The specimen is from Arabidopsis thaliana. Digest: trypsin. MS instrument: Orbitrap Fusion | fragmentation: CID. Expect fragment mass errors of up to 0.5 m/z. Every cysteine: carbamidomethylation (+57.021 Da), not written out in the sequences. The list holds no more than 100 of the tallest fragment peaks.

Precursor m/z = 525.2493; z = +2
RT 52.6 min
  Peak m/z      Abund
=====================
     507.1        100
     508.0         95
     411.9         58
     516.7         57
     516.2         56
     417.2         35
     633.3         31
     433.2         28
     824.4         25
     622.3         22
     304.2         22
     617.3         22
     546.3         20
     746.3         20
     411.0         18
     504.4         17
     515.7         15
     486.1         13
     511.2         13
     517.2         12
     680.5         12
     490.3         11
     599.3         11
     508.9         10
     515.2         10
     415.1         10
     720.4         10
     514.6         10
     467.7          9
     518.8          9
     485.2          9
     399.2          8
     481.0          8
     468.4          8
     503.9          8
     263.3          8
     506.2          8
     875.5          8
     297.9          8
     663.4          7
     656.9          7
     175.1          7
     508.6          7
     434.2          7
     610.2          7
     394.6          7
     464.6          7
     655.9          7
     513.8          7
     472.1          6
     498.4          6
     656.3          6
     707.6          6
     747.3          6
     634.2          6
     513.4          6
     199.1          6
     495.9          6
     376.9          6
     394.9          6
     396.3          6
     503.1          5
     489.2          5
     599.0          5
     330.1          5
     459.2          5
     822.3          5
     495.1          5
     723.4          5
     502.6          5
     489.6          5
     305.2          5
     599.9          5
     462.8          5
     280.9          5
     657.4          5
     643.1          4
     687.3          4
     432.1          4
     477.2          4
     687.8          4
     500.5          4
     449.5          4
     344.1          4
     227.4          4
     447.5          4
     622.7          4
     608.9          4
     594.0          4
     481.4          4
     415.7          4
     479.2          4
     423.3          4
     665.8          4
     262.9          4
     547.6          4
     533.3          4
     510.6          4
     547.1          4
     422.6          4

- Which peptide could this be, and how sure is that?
  [Gln->pyro-Glu]-QFASSLEER
Match probability: 99%

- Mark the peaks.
  516.7 parent-18^2, 417.2 b4, 633.3 y5, 433.2 y3, 304.2 y2, 617.3 b6, 546.3 y4, 746.3 b7, 599.3 b6-18, 720.4 y6, 399.2 b4-18, 175.1 y1, 434.2 y3 M+1, 747.3 b7 M+1, 634.2 y5 M+1, 330.1 b3, 547.1 y4 M+1

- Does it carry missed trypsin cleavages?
  No, none.

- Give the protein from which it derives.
  Protein transport protein SEC16A homolog (MAG5, Q9FGK9), residues 930 to 938 (not unique: other genes encoding it, 4).

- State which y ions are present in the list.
  y1, y2, y3, y4, y5 and y6.

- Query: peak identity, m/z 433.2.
  m/z 433.2 is due to y3, that is, the last 3 residues (EER), charge 1+.